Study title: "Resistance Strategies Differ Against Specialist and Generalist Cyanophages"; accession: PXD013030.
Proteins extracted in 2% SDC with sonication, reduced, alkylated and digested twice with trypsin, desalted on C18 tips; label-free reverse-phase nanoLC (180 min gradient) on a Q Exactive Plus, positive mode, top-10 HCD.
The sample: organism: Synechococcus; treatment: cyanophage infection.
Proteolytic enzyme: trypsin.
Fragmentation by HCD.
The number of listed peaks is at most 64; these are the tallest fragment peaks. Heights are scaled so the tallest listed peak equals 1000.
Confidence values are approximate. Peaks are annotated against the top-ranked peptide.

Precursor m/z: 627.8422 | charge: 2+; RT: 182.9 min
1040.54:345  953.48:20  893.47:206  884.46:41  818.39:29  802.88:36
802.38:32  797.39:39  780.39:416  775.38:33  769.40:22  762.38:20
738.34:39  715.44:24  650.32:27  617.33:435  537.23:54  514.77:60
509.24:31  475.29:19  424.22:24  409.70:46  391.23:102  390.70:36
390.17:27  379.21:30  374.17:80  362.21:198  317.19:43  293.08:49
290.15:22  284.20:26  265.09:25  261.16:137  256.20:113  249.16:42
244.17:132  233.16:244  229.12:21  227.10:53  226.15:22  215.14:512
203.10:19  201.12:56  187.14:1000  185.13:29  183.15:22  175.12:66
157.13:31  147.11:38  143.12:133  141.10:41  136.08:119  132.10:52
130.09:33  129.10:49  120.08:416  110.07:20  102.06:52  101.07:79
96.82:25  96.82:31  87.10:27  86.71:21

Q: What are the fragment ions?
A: 147.11 y1+ +K, 244.17 y2+ +P, 391.23 y3+ +F, 617.33 y5+ +PE, 780.39 y6+ +Y, 390.70 y6++, 893.47 y7+ +I, 1040.54 y8+ +F, 215.14 b2+ +TL, 362.21 b3+ +F, 475.29 b4+ +I, 129.10 y1-H2O+, 130.09 y1-NH3+, 226.15 y2-H2O+, 762.38 y6-H2O+, 187.14 a2+, 227.10 internal PE, 233.16 internal LF-CO, 261.16 internal LF, 374.17 internal PEF, 390.17 internal YPE, 424.22 internal FIY, 537.23 internal YPEF, 102.06 imm E, 120.08 imm F, 136.08 imm Y

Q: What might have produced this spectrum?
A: TLFIYPEFPK (0.99)

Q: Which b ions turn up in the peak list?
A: b2, b3 and b4.

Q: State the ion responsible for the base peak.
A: The peak at m/z 187.14 belongs to a2+, i.e. the first 2 residues (TL), charge 1+, minus CO.